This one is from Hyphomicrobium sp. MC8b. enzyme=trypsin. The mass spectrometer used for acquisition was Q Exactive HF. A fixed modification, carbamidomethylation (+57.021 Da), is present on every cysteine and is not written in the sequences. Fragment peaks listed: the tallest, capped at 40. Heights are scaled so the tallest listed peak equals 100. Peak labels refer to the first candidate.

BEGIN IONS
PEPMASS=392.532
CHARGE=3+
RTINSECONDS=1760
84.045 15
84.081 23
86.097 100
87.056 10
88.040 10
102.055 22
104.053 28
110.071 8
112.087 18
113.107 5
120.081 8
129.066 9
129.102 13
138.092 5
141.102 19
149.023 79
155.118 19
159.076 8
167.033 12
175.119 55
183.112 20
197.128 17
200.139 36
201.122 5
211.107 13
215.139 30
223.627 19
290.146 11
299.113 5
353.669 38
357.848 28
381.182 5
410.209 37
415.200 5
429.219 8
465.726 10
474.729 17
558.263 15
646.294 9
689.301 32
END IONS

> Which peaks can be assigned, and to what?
[(175.12, "y1 +R"), (290.15, "y2 +D"), (223.63, "y3(2+) +R"), (353.67, "y5(2+) +ME"), (410.21, "y6(2+) +I"), (474.73, "y7(2+) +E"), (429.22, "y3-NH3"), (558.26, "y4-NH3"), (689.30, "y5-NH3"), (465.73, "y7-H2O(2+)"), (211.11, "b2-NH3"), (87.06, "a1"), (200.14, "a2"), (84.05, "immonium E-H2O"), (86.10, "immonium L/I"), (88.04, "immonium D"), (102.06, "immonium E"), (104.05, "immonium M"), (112.09, "immonium R-NH3")]

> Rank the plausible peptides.
NLEIMERDR - almost certain, 99%

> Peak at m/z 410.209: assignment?
m/z 410.209 is labelled y6(2+), which refers to the last 6 residues (IMERDR), charge 2+.